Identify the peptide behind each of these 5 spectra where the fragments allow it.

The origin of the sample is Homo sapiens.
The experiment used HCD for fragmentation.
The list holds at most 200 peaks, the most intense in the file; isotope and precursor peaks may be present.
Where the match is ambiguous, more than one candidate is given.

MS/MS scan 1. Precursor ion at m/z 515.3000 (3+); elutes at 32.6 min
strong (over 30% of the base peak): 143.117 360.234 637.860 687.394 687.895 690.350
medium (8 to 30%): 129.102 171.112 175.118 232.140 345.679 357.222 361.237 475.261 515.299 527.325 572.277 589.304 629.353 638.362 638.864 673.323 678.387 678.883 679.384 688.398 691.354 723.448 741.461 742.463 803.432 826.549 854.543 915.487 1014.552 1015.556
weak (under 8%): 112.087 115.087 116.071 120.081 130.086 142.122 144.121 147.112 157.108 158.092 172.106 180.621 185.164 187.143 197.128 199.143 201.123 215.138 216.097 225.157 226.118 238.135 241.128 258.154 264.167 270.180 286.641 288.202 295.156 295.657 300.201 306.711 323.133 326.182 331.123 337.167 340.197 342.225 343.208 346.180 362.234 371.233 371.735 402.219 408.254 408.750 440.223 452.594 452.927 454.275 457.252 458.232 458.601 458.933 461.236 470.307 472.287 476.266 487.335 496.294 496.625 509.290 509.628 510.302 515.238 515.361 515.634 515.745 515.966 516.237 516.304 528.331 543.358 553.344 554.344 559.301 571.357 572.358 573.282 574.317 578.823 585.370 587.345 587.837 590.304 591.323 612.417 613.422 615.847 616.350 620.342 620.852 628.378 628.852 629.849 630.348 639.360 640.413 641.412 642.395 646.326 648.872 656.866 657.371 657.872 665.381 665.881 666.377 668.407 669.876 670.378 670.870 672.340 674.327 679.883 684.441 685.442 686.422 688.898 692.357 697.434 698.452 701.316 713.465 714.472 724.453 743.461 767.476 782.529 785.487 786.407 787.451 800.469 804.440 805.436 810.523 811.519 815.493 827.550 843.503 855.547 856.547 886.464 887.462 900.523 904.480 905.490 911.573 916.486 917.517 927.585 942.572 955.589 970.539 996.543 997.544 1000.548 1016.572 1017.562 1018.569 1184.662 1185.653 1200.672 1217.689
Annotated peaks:
m/z 175.118: y1 +R
m/z 232.140: y2 +G
m/z 360.234: y3 +K
m/z 180.621: y3++
m/z 475.261: y4 +D
m/z 238.135: y4++
m/z 589.304: y5 +N
m/z 295.156: y5++
m/z 690.350: y6 +T
m/z 345.679: y6++
m/z 803.432: y7 +I
m/z 402.219: y7++
m/z 904.480: y8 +T
m/z 1017.562: y9 +I
m/z 509.290: y9++
m/z 496.294: y13+++
m/z 527.325: b5
m/z 264.167: b5++
m/z 640.413: b6 +I
m/z 741.461: b7 +T
m/z 371.233: b7++
m/z 854.543: b8 +I
m/z 955.589: b9 +T
m/z 1184.662: b11 +ND
m/z 157.108: y1-H2O
m/z 158.092: y1-NH3
m/z 342.225: y3-H2O
m/z 343.208: y3-NH3
m/z 172.106: y3-NH3++
m/z 457.252: y4-H2O
m/z 458.232: y4-NH3
m/z 572.277: y5-NH3
m/z 286.641: y5-NH3++
m/z 672.340: y6-H2O
m/z 673.323: y6-NH3
m/z 337.167: y6-NH3++
m/z 786.407: y7-NH3
m/z 886.464: y8-H2O
m/z 887.462: y8-NH3
m/z 1000.548: y9-NH3
m/z 510.302: b5-NH3
m/z 723.448: b7-H2O
m/z 612.417: a6
m/z 713.465: a7
m/z 826.549: a8
m/z 515.299: p+++
m/z 331.123: TND internal
m/z 470.307: KVNK internal
m/z 112.087: R-NH3 immonium
m/z 295.657: y5++ isotope
m/z 346.180: y6++ isotope
m/z 361.237: y3 isotope
m/z 371.735: b7++ isotope
m/z 476.266: y4 isotope
m/z 496.625: y13+++ isotope
m/z 515.634: p+++ isotope
m/z 515.966: p+++ 2nd isotope
m/z 516.304: p+++ 3rd isotope
m/z 528.331: b5 isotope
m/z 573.282: y5-NH3 isotope
m/z 590.304: y5 isotope
m/z 613.422: a6 isotope
m/z 641.412: b6 isotope
m/z 674.327: y6-NH3 isotope
m/z 691.354: y6 isotope
m/z 692.357: y6 2nd isotope
m/z 714.472: a7 isotope
m/z 724.453: b7-H2O isotope
m/z 742.463: b7 isotope
m/z 743.461: b7 2nd isotope
m/z 804.440: y7 isotope
m/z 805.436: y7 2nd isotope
m/z 827.550: a8 isotope
m/z 855.547: b8 isotope
m/z 856.547: b8 2nd isotope
m/z 905.490: y8 isotope
m/z 1018.569: y9 isotope
First choice: GKVNKITITNDKGR
Estimated probability: 99%
PTMs: none; Monoisotopic mass: 1542.8842 Da; Error: -3.9 ppm; Species: Homo sapiens; Residues whose order the peaks leave open: K2-K5

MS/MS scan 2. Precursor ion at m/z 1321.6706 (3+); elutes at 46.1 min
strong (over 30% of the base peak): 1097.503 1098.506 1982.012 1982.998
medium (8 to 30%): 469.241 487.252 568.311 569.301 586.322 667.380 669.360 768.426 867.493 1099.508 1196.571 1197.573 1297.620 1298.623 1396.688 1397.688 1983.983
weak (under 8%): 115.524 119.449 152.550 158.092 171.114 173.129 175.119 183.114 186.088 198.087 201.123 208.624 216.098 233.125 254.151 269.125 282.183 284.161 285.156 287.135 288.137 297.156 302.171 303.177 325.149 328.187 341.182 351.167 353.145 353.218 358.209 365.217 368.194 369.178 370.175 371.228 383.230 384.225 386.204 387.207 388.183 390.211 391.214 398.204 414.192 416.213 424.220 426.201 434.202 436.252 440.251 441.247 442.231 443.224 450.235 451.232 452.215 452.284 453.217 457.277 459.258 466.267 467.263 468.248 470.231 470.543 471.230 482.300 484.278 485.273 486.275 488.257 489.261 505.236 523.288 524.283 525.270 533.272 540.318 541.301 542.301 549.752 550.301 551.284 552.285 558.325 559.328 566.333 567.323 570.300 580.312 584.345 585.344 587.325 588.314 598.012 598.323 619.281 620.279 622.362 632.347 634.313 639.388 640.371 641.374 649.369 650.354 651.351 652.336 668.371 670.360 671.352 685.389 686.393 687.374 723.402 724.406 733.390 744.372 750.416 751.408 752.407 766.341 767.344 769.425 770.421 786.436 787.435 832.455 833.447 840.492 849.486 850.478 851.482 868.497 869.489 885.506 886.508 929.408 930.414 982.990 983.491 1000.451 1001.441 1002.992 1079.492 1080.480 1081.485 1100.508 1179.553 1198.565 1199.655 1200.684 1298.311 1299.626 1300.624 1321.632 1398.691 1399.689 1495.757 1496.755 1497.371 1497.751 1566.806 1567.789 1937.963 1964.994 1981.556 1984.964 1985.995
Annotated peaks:
m/z 175.119: y1 +R
m/z 390.211: y3 +SQ
m/z 505.236: y4 +D
m/z 619.281: y5 +N
m/z 929.408: y7 +YF
m/z 1000.451: y8 +A
m/z 1097.503: y9 +P
m/z 1196.571: y10 +V
m/z 1297.620: y11 +T
m/z 1396.688: y12 +V
m/z 1495.757: y13 +V
m/z 1566.806: y14 +A
m/z 1982.012: y18
m/z 158.092: y1-NH3
m/z 1079.492: y9-H2O
m/z 1080.480: y9-NH3
m/z 1179.553: y10-NH3
m/z 982.990: y18-NH3++
m/z 171.114: LG internal
m/z 173.129: TV-CO internal
m/z 183.114: TV-H2O internal
m/z 186.088: NA internal
m/z 198.087: TN-H2O internal
m/z 201.123: TV internal
m/z 216.098: TN internal
m/z 269.125: TNA-H2O internal
m/z 284.161: TVT-H2O internal
m/z 285.156: NAV internal
m/z 287.135: TNA internal
m/z 302.171: TVT internal
m/z 353.218: KEI-H2O internal
m/z 371.228: KEI internal
m/z 384.225: NAVV internal
m/z 386.204: VTNA internal
m/z 416.213: TVTN internal
m/z 288.137: TNA internal isotope
m/z 303.177: TVT internal isotope
m/z 387.207: VTNA internal isotope
m/z 391.214: y3 isotope
m/z 620.279: y5 isotope
m/z 930.414: y7 isotope
m/z 983.491: y18-NH3++ isotope
m/z 1081.485: y9-NH3 isotope
m/z 1098.506: y9 isotope
m/z 1099.508: y9 2nd isotope
m/z 1100.508: y9 3rd isotope
m/z 1197.573: y10 isotope
m/z 1298.623: y11 isotope
m/z 1299.626: y11 2nd isotope
m/z 1300.624: y11 3rd isotope
m/z 1397.688: y12 isotope
m/z 1398.691: y12 2nd isotope
m/z 1399.689: y12 3rd isotope
m/z 1496.755: y13 isotope
m/z 1497.751: y13 2nd isotope
First choice: SSMVLTKMKEIAEAYLGKTVTNAVVTVPAYFNDSQR selected as M+1
Estimated probability: 45%
Close rivals: SSMVLTKMKEIAEAYLGKTVTN(+0.98)AVVTVPAYFNDSQR, probability 40%
The 1 Da shift has two readings: isotope or deamidation.
Species: Homo sapiens

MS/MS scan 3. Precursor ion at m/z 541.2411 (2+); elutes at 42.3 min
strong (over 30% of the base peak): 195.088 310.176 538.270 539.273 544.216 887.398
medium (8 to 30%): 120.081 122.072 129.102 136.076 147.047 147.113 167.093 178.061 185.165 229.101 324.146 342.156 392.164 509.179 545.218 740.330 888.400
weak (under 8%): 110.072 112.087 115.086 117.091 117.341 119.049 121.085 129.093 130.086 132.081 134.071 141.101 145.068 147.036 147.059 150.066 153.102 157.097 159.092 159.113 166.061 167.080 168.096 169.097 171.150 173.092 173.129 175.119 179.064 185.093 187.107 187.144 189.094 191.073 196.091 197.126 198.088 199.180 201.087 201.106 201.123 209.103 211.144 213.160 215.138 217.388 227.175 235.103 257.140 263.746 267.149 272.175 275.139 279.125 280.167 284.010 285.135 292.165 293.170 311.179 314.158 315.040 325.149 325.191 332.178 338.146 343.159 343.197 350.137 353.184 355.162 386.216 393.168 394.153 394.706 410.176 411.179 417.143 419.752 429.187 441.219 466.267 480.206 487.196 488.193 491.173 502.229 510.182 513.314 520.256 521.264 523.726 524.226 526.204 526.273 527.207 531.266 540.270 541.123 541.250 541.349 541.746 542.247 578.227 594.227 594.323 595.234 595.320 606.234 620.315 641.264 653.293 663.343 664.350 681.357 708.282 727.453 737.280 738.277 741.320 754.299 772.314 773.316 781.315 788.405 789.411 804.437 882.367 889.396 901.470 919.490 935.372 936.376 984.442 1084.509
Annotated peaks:
m/z 147.113: y1 +K
m/z 310.176: y2 +Y
m/z 441.219: y3 +M
m/z 538.270: y4 +P
m/z 653.293: y5 +D
m/z 740.330: y6 +S
m/z 887.398: y7 +F
m/z 195.088: b2 +GH
m/z 342.156: b3 +F
m/z 429.187: b4 +S
m/z 544.216: b5 +D
m/z 641.264: b6 +P
m/z 772.314: b7 +M
m/z 935.372: b8 +Y
m/z 129.102: y1-H2O
m/z 130.086: y1-NH3
m/z 292.165: y2-H2O
m/z 520.256: y4-H2O
m/z 324.146: b3-H2O
m/z 526.204: b5-H2O
m/z 754.299: b7-H2O
m/z 167.093: a2
m/z 314.158: a3
m/z 201.106: PM-CO internal
m/z 229.101: PM internal
m/z 257.140: HF-CO internal
m/z 285.135: HF internal
m/z 350.137: FSD internal
m/z 392.164: PMY internal
m/z 487.196: HFSD internal
m/z 110.072: H immonium
m/z 120.081: F immonium
m/z 136.076: Y immonium
m/z 121.085: F immonium isotope
m/z 168.096: a2 isotope
m/z 196.091: b2 isotope
m/z 293.170: y2-H2O isotope
m/z 311.179: y2 isotope
m/z 325.149: b3-H2O isotope
m/z 343.159: b3 isotope
m/z 393.168: PMY internal isotope
m/z 521.264: y4-H2O isotope
m/z 527.207: b5-H2O isotope
m/z 539.273: y4 isotope
m/z 545.218: b5 isotope
m/z 773.316: b7 isotope
m/z 888.400: y7 isotope
m/z 889.396: y7 2nd isotope
m/z 936.376: b8 isotope
First choice: GHFSDPMYK
Estimated probability: 99%
PTMs: none; Monoisotopic mass: 1080.4699 Da; Error: -2.0 ppm; Species: Homo sapiens; Residues whose order the peaks leave open: G1-H2

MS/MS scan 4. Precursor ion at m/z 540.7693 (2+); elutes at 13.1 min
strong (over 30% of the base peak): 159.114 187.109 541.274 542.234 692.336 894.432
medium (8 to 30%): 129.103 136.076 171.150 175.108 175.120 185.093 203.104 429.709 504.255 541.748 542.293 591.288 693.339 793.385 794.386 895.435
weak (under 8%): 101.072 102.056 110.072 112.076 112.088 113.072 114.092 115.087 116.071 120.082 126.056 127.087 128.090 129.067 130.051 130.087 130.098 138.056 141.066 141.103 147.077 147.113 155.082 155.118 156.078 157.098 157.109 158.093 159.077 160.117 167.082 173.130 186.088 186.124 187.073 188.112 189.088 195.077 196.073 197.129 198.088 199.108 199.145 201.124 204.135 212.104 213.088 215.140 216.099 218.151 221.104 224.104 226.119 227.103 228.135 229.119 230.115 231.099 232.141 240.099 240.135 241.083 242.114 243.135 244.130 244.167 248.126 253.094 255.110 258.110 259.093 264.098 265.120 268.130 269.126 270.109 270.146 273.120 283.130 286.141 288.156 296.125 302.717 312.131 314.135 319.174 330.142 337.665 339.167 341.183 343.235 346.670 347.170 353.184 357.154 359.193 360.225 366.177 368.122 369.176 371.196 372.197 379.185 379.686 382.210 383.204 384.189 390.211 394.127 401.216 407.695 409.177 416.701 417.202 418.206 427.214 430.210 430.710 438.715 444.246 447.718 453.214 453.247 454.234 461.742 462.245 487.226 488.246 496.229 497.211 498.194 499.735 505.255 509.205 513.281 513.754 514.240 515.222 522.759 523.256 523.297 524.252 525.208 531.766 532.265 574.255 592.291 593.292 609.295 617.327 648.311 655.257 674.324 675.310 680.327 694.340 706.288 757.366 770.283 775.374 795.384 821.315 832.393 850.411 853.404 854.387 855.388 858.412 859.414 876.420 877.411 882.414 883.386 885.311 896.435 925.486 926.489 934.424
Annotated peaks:
m/z 175.120: y1 +R
m/z 232.141: y2 +G
m/z 319.174: y3 +S
m/z 390.211: y4 +A
m/z 504.255: y5 +N
m/z 591.288: y6 +S
m/z 692.336: y7 +T
m/z 346.670: y7++
m/z 793.385: y8 +T
m/z 894.432: y9 +T
m/z 447.718: y9++
m/z 187.109: b2 +SV
m/z 288.156: b3 +T
m/z 157.109: y1-H2O
m/z 158.093: y1-NH3
m/z 487.226: y5-NH3
m/z 574.255: y6-NH3
m/z 674.324: y7-H2O
m/z 675.310: y7-NH3
m/z 337.665: y7-H2O++
m/z 775.374: y8-H2O
m/z 876.420: y9-H2O
m/z 877.411: y9-NH3
m/z 438.715: y9-H2O++
m/z 488.246: y10-H2O++
m/z 270.146: b3-H2O
m/z 371.196: b4-H2O
m/z 159.114: a2
m/z 531.766: p-H2O++
m/z 141.066: AS-H2O internal
m/z 159.077: AS internal
m/z 173.130: VT-CO internal
m/z 175.108: TT-CO internal
m/z 185.093: TT-H2O internal
m/z 186.088: NA internal
m/z 189.088: TS internal
m/z 198.088: ASG-H2O internal
m/z 201.124: VT internal
m/z 203.104: TT internal
m/z 216.099: ASG internal
m/z 255.110: SNA-H2O internal
m/z 273.120: SNA internal
m/z 330.142: NASG internal
m/z 112.088: R-NH3 immonium
m/z 160.117: a2 isotope
m/z 188.112: b2 isotope
m/z 372.197: b4-H2O isotope
m/z 505.255: y5 isotope
m/z 532.265: p-H2O++ isotope
m/z 592.291: y6 isotope
m/z 593.292: y6 2nd isotope
m/z 693.339: y7 isotope
m/z 694.340: y7 2nd isotope
m/z 794.386: y8 isotope
m/z 795.384: y8 2nd isotope
m/z 895.435: y9 isotope
m/z 896.435: y9 2nd isotope
First choice: SVTTTSNASGR
Estimated probability: 99%
PTMs: none; Monoisotopic mass: 1079.5207 Da; Error: +3.1 ppm; Species: Homo sapiens; Residues whose order the peaks leave open: S1-V2

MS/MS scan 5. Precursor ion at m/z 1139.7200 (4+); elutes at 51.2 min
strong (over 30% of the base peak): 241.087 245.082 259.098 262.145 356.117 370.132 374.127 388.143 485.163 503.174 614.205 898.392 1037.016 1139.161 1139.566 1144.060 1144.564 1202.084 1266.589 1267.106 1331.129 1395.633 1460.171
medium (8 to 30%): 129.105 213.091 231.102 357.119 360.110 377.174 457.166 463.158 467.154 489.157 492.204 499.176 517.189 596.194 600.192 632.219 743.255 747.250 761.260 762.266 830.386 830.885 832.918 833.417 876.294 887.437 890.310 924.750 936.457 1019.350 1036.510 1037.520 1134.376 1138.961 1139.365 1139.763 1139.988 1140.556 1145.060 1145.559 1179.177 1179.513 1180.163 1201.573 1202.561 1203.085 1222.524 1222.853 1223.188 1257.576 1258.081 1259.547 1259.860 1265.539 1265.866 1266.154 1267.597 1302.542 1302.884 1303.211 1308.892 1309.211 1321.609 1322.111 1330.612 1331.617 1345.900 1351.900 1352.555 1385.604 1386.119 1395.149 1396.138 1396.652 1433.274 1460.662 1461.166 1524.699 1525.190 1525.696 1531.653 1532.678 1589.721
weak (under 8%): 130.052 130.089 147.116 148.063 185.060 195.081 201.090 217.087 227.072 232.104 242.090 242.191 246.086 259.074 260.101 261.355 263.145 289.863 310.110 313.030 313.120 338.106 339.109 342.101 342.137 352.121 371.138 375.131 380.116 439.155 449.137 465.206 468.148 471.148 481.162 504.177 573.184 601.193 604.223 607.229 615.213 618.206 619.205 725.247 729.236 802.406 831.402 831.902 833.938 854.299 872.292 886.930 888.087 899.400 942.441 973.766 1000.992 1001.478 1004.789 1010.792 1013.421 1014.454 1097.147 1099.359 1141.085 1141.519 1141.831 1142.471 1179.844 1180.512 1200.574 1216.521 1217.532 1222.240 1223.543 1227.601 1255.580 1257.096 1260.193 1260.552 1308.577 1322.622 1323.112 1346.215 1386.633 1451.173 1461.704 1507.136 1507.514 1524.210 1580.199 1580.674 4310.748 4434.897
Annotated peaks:
m/z 1321.609: y12
m/z 1589.721: y28++
m/z 1141.519: y30+++ +DE
m/z 1308.892: y34+++
m/z 1351.900: y35+++ +E
m/z 1433.274: y37+++ +DE
m/z 761.260: b6
m/z 1019.350: b8 +EE
m/z 1134.376: b9 +D
m/z 614.205: b5-H2O
m/z 872.292: b7-H2O
m/z 615.213: b5-H2O isotope
m/z 762.266: b6 isotope
m/z 1322.622: y12 isotope
First choice: EEDEEEEEDDEEEEEEEDSQAEVLKVIRQSAGQKTTC(+57.02)GQ
Estimated probability: 60%
Close rivals: something unlisted, probability 40%